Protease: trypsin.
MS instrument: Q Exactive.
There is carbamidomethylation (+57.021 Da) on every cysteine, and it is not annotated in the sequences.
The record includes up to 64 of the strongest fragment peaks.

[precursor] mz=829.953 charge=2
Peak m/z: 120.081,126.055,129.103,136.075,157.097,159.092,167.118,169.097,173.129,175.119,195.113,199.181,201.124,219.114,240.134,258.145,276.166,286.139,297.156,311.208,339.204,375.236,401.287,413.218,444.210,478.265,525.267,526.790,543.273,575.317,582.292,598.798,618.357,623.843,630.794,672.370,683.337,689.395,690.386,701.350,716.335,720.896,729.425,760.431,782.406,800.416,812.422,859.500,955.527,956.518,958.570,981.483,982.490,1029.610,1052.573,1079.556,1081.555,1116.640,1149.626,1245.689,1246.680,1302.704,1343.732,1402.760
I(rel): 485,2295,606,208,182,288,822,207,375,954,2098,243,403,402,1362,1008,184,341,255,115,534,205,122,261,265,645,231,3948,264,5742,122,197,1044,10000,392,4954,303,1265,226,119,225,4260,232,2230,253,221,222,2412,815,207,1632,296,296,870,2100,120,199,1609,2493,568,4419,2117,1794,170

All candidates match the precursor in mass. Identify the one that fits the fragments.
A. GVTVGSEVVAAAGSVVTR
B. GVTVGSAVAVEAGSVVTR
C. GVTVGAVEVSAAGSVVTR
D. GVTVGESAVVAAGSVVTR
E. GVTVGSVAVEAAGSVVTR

Option D. Matched ions (b and y): 11 for A, 9 for B, 10 for C, 17 for D and 10 for E.

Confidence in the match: 0.99
Labelled peaks:
175.119  y1
276.166  y2
375.236  y3
618.357  y6
689.395  y7
760.431  y8
859.500  y9
958.570  y10
1029.610  y11
1116.640  y12
1245.689  y13
1302.704  y14
157.097  b2
258.145  b3
543.273  b6
701.350  b8
800.416  b9
672.370  y7-NH3
240.134  b3-H2O
339.204  b4-H2O
525.267  b6-H2O
683.337  b8-H2O
782.406  b9-H2O
129.103  a2
286.139  VGE internal